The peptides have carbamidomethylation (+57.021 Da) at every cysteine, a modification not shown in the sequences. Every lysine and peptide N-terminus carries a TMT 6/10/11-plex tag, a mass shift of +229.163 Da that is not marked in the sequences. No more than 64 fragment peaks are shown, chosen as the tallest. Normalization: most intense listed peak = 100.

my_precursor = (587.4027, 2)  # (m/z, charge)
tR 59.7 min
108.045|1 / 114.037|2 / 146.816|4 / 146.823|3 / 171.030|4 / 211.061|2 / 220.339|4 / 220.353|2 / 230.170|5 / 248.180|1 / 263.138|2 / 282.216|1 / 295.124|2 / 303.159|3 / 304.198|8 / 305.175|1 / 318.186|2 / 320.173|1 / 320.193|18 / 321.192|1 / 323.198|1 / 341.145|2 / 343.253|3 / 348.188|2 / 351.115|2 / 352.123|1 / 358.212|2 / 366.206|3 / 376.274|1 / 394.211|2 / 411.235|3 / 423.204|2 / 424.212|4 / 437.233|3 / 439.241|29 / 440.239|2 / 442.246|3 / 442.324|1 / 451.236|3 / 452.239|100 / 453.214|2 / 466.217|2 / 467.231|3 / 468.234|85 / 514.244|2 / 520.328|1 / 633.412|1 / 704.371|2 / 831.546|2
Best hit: IVVLSGK
Estimated probability: 90%
Theoretical neutral mass: 1172.7898 Da
Error: +0.9 ppm
Explained intensity: 4%
Bond coverage: 5 of 6
Matched peaks: 376.274 y1+; 520.328 y3+; 633.412 y4+; 831.546 y6+; 343.253 b1+; 442.324 b2+; 230.170 whole tag

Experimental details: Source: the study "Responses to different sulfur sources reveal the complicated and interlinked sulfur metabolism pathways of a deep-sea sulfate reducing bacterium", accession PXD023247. The sample comes from Oceanidesulfovibrio marinus. Conditions of this sample: run type: fraction series; strain: CS1; material: cells. The enzyme used for digestion was trypsin. Tandem mass spectra were obtained on Q Exactive Plus by means of HCD fragmentation.